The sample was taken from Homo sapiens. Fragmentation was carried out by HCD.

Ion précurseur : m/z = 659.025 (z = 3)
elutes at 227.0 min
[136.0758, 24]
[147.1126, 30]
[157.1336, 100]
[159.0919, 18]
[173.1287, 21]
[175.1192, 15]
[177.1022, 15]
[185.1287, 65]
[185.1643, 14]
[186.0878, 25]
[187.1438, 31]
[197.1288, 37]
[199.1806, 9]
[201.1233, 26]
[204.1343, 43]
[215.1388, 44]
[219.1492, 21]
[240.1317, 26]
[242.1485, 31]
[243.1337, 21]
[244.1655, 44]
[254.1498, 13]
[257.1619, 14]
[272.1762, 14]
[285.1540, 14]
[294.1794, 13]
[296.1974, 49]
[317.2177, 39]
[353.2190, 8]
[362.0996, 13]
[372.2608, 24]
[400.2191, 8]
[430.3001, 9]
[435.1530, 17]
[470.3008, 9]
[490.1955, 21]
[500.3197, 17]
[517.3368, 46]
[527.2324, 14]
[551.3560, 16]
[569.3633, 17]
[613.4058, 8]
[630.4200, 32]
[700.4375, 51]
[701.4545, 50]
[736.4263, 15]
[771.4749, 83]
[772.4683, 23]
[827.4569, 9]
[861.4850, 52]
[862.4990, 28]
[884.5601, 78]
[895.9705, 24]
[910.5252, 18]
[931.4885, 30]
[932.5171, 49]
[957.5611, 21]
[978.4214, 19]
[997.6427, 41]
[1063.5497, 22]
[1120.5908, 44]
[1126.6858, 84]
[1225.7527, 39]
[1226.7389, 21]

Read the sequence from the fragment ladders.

The precursor has m/z 659.025 and charge 3+, which gives a neutral mass of 1974.053 Da.

y series, reading in from the C-terminus, initial value water plus a proton (19.018):
y1 147.1126: +128.0948 = K
y2 244.1655: +97.0529 = P
y3 372.2608: +128.0953 = K
y4 500.3197: +128.0589 = Q
y5 613.4058: +113.0861 = L/I
y6 700.4375: +87.0317 = S
y7 771.4749: +71.0374 = A
y8 884.5601: +113.0852 = L/I
y9 997.6427: +113.0826 = L/I
y10 1126.6858: +129.0431 = E
y11 1225.7527: +99.0669 = V
Step from the final y ion to the whole peptide (MH+): 749.31 = a stretch of undetermined residues

Stepping through the b ions from the N-terminus, beginning from a proton (1.007):
b2 185.1287: +184.1214 = tentatively A + L/I, order unknown
b3 242.1485: +57.0198 = G
b ion 978.4214: +736.2729 = a stretch of undetermined residues

Across the two ladders, b 242.1485 to the complement of y 1225.7527: 508.17 = a stretch of undetermined residues

That gives [184.1214 Da]G[508.17 Da]VELLASLQKPK; these steps do not settle the rest. Each L may be isoleucine.

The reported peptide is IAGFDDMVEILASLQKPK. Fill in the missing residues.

Gap 184.1214 -> IA (184.121)
Gap 508.17 -> FDDM (508.163)
Its calculated mass is 1974.050 Da, and the precursor gives 1974.053.

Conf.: near certain, 99%
Explained peaks:
147.1126,y(1)
244.1655,y(2)
372.2608,y(3)
500.3197,y(4)
613.4058,y(5)
700.4375,y(6)
771.4749,y(7)
884.5601,y(8)
997.6427,y(9)
1126.6858,y(10)
1225.7527,y(11)
895.9705,y(16)++
931.4885,y(17)++
185.1287,b(2)
242.1485,b(3)
978.4214,b(9)
157.1336,a(2)
173.1287,SL-CO internal
201.1233,SL internal
215.1388,EI-CO internal
243.1337,EI internal
257.1619,QK internal
362.0996,DDM internal
400.2191,ASLQ internal
435.1530,GFDD internal